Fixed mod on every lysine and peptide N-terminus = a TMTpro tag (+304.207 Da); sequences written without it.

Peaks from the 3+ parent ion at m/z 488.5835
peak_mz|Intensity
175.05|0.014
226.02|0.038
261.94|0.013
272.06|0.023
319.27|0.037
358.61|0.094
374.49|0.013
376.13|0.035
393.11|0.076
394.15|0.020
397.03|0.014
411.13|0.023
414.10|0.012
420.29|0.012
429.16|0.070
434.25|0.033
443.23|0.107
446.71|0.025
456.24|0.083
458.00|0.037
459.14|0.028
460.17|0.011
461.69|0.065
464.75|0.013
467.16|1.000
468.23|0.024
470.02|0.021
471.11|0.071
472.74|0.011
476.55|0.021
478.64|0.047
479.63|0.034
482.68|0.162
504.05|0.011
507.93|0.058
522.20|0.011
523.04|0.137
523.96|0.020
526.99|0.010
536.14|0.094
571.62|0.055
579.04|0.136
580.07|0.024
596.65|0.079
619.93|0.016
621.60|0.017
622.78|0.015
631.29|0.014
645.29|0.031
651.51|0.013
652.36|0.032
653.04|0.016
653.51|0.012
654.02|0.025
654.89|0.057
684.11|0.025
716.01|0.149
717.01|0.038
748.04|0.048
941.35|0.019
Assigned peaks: y(3)+ 393.11, y(4)+ 507.93, y(5)+ 579.04, y(6)+ 716.01, y(6)++ 358.61, y(8)++ 471.11, b(1)+ 376.13, b(2)+ 523.04, b(4)+ 748.04, b(5)++ 443.23, b(6)++ 478.64, b(7)++ 536.14, b(8)++ 571.62, b(9)++ 645.29, precursor-H2O+++ 482.68, y(3)+ isotope 394.15, b(2)+ isotope 523.96, y(5)+ isotope 580.07, y(6)+ isotope 717.01
Shortlist:
1) AM(+15.99)PQHADAFR (confidence 0.99)
Molecular formula: C57[13C]7H99N17[15N]2O18S
Explained intensity: 41%
Backbone bonds with an ion: 8 of 9
Measured neutral mass: 1462.729 Da

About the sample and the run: The sample was taken from Bacillus phage SPO1. The sample: material: phage-infected cell lysate; extract: soluble protein after heat treatment (PISA); multiplexed conditions: buffer control, 3′3′-cGAMP 200 µM, 3′3′-cGG 200 µM; heat gradient 48–58 °C. The protease used was trypsin. Run on Orbitrap Eclipse, fragmented with CID. Expect fragment mass errors of up to 0.5 m/z.